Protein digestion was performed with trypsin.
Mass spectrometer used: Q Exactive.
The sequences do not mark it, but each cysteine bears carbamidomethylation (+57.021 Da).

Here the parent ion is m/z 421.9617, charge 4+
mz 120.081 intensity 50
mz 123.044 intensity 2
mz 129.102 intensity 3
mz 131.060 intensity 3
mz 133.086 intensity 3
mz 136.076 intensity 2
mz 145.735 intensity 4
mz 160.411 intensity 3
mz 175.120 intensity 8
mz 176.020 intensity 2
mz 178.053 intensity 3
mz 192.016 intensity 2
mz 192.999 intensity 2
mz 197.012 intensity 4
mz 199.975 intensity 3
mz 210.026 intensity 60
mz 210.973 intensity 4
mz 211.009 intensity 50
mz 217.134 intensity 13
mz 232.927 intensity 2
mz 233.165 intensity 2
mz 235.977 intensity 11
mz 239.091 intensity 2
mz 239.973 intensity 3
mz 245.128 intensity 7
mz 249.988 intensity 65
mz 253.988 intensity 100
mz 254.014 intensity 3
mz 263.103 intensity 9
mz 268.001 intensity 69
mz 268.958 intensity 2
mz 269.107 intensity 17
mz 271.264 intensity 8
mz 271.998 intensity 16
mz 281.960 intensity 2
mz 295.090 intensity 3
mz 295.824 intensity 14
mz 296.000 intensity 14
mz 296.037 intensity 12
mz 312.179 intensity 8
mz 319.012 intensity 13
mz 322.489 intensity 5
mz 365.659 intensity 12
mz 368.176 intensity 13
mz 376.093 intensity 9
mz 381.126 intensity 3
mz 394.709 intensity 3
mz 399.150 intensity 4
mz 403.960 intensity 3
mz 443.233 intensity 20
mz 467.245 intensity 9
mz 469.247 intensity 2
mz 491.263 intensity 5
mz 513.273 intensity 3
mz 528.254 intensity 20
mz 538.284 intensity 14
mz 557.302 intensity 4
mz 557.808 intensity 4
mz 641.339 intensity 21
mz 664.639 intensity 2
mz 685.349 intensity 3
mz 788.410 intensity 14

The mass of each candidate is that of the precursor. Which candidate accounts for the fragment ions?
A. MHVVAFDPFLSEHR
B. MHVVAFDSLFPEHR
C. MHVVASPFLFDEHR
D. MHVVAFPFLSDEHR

A: MHVVAFDPFLSEHR. Looking at matched b and y ions, we get 13 for A, 9 for B, 6 for C and 7 for D.

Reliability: 99%
Ion assignments: 120.081 is F immonium, 641.339 is y5, 528.254 is y4, 443.233 is y7 2+, 269.107 is b2, 538.284 is b5, 295.824 is y7 3+, 788.410 is y6, 368.176 is b3, 467.245 is b4, 312.179 is y2, 175.120 is y1, 394.709 is y6 2+, 685.349 is b6